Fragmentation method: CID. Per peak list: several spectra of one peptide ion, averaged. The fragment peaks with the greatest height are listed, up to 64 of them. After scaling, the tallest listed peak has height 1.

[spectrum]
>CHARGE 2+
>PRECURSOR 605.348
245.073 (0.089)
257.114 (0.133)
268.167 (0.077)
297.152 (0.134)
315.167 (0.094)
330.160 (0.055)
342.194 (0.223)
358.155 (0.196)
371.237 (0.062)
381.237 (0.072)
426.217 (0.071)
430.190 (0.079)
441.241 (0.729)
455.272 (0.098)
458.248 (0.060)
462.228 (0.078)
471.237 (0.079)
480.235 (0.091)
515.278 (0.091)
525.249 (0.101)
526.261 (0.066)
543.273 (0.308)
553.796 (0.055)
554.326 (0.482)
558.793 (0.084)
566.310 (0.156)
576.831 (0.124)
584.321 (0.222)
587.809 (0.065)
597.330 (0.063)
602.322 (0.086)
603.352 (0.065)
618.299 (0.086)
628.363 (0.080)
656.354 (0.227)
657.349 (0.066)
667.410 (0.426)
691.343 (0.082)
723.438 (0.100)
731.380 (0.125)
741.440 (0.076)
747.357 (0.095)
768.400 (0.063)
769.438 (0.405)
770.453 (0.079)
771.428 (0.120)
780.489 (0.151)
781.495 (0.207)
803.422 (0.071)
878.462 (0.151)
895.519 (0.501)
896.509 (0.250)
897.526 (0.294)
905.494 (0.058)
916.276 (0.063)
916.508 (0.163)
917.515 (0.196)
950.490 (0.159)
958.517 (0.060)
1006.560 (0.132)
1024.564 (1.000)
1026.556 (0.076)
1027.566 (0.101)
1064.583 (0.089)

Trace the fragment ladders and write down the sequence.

For precursor m/z 605.348 and charge 2+: neutral mass 1208.681 Da.

y ladder from the C-terminus, baseline water + proton = 19.018:
y(n) 441.241: +422.223 = a gap, left open
y(n) 554.326: +113.085 = L/I
y(n) 667.410: +113.084 = L/I
y(n) 780.489: +113.079 = L/I
y(n) 895.519: +115.030 = D
y(n) 1024.564: +129.045 = E
Last y -> MH+ (whole peptide): 185.12 = a gap (could be G + K, in either order)

Start at 1.007 (a proton) and follow the b series from the N-terminus:
b(n) 315.167: +314.160 = a gap (could be K + W, in either order)
b(n) 430.190: +115.023 = D
b(n) 543.273: +113.083 = L/I
b(n) 656.354: +113.081 = L/I
b(n) 769.438: +113.084 = L/I
b(n) 916.508: +147.070 = F
The last b ion falls 275.17 short of MH+ minus water, which corresponds to a gap (could be F + K, in either order)

So far the sequence reads {185.12}EDLLLF{275.17}, with masses in place of the unread parts. Each L may be isoleucine.

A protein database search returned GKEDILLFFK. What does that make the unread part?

Gap 185.12 -> GK (185.116)
Gap 275.17 -> FK (275.163)
Total: 1208.681 Da calculated, 1208.681 Da from the precursor.

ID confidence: 99%
Annotation: int ED (245.073); b3-H2O (297.152); b3 (315.167); int DIL (342.194); int EDI (358.155); b4 (430.190); y3 (441.241); int EDIL (471.237); a5 (515.278); b5 (543.273); y4 (554.326); y9^2+ (576.831); a6 (628.363); b6 (656.354); b6 13C (657.349); y5 (667.410); a7 (741.440); b7 (769.438); b7 13C (770.453); y6 (780.489); y7 (895.519); y7 13C (896.509); b8 (916.508); y8-H2O (1006.560); y8 (1024.564)